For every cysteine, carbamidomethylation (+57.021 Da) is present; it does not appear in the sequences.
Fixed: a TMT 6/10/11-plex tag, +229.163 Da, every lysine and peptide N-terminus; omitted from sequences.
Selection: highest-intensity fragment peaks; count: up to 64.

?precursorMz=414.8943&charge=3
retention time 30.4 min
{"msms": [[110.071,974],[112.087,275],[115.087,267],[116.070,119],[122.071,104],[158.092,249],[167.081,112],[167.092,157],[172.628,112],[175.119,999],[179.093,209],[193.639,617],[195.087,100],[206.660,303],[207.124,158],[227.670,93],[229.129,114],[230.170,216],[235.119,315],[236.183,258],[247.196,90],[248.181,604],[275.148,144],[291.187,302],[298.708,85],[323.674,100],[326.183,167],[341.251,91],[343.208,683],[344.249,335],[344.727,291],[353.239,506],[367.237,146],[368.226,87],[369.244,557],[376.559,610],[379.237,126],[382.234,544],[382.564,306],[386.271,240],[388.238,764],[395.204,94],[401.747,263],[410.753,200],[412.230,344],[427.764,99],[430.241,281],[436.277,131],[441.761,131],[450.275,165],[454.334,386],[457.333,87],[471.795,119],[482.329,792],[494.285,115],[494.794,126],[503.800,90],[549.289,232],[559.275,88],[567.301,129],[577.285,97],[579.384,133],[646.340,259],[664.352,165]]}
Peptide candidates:
  RIPHS(+79.97)PAR, 99%
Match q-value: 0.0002
Protein: Liprin-alpha-1 (PPFIA1, Q13136)
Species: Homo sapiens
Order not shown by the fragments: I2-P3, P6-A7
Matched peaks: 175.119 y1 | 343.208 y3 | 386.271 b1 | 193.639 b1++ | 298.708 b3++ | 367.237 b4++ | 158.092 y1-NH3 | 229.129 y2-NH3 | 326.183 y3-NH3 | 412.230 y4-H3PO4 | 549.289 y5-H3PO4 | 275.148 y5-H3PO4++ | 646.340 y6-H3PO4 | 323.674 y6-H3PO4++ | 482.329 b2-NH3 | 579.384 b3-NH3 | 401.747 b5-H3PO4++ | 450.275 b6-H3PO4++ | 382.234 prec-H3PO4+++ | 207.124 internal PH-CO | 235.119 internal PH | 110.071 H immonium | 112.087 R-NH3 immonium | 230.170 tag ion

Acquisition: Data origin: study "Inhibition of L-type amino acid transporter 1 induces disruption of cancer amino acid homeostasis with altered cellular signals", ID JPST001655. Sample from Homo sapiens. Conditions of this sample: material: biliary tract cancer cells; strain: KKU-100; time: 30 min; extract: Fe(III)-IMAC phosphopeptide enrichment. Proteins were cut into peptides with trypsin. The measurements were made on Q Exactive.